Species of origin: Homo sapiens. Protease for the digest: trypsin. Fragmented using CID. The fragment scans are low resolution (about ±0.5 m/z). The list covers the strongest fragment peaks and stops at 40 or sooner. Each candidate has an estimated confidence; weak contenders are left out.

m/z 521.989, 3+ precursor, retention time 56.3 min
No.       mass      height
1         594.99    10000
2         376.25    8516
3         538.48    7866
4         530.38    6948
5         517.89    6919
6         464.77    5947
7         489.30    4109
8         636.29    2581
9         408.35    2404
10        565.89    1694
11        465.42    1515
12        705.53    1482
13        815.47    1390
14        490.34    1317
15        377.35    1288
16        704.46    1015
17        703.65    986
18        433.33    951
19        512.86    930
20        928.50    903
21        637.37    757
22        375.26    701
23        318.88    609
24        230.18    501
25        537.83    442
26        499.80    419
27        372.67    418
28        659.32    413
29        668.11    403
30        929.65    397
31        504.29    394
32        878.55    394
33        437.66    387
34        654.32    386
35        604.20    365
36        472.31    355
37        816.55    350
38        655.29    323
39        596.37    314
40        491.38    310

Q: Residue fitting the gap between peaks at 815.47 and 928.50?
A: For a gap of 113.03, the match is leucine or isoleucine (L/I), with residue mass 113.08.

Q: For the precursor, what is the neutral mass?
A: With 1.00728 as the proton mass, (m/z − 1.00728) × 3 = 1562.945 Da.

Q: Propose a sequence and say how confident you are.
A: [+229.1629]-VGASEAALFLK[+229.1629] (prob. 85%)

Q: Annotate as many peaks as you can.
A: 318.88 is y3^2, 372.67 is b6^2, 375.26 is y4^2, 376.25 is y1, 377.35 is y1 isotope, 408.35 is b7^2, 464.77 is b8^2, 472.31 is y2-17, 489.30 is y2, 490.34 is y2 isotope, 538.48 is b9^2, 594.99 is b10^2, 636.29 is y3, 637.37 is y3 isotope, 815.47 is b7, 816.55 is b7 isotope, 928.50 is b8, 929.65 is b8 isotope

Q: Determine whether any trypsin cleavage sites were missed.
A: The peptide contains none.

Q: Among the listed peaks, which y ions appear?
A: y1, y2, y3 and y4.